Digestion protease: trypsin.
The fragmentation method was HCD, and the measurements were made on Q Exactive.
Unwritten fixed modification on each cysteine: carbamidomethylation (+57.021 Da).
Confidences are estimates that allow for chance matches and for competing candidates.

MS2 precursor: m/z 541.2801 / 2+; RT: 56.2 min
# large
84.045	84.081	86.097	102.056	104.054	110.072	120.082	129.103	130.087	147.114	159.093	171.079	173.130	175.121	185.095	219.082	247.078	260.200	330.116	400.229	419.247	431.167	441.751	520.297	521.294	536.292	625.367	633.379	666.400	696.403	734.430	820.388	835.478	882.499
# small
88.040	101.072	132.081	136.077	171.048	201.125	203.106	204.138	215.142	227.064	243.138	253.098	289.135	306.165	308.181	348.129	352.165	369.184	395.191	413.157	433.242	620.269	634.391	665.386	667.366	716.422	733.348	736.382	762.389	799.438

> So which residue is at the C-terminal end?
R, arginine.

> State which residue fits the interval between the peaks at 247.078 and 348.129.
The interval measures 101.051 and matches threonine (T), residue mass 101.048.

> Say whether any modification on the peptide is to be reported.
None.

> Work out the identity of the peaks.
- 86.10: immonium L/I
- 88.04: a(1)
- 104.05: immonium M
- 175.12: y(1)
- 185.10: int(TT-H2O)
- 203.11: int(TT)
- 215.14: int(TL)
- 219.08: a(2)
- 247.08: b(2)
- 289.14: y(2)-NH3
- 306.17: y(2)
- 330.12: b(3)-H2O
- 348.13: b(3)
- 419.25: y(3)
- 431.17: b(4)-H2O
- 520.30: y(4)
- 633.38: y(5)
- 716.42: y(6)-H2O
- 734.43: y(6)
- 835.48: y(7)

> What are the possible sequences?
DMTTLTIMR
Confidence in the match: 99%